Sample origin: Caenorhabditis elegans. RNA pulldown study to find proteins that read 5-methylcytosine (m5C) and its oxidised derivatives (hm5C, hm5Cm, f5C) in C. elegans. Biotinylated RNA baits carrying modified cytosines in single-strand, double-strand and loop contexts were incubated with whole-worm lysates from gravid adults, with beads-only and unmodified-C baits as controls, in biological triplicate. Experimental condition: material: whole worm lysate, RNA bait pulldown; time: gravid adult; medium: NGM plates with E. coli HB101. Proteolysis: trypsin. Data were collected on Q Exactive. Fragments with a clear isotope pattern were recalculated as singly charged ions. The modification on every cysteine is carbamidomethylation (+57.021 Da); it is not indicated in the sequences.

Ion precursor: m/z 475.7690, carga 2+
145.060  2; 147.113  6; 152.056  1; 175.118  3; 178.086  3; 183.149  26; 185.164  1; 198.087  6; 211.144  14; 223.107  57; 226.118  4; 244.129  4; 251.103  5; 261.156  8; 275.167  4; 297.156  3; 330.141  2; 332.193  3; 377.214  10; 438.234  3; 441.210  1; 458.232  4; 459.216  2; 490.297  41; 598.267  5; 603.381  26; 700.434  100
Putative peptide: SYPLLTTR, very strong
Modifications: none; Formula: C43H71N11O13; Monoisotopic mass: 949.5233 Da; Bond coverage: 5 of 7; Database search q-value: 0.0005; Measured neutral mass: 949.523 Da; Stretches of unproven order: S1-Y2
Fragment ions: y1+ = 175.118 | int PL-CO = 183.149 | int PL = 211.144 | a2+ = 223.107 | b2+ = 251.103 | b3-H2O+ = 330.141 | y3+ = 377.214 | y4+ = 490.297 | y5+ = 603.381 | y6+ = 700.434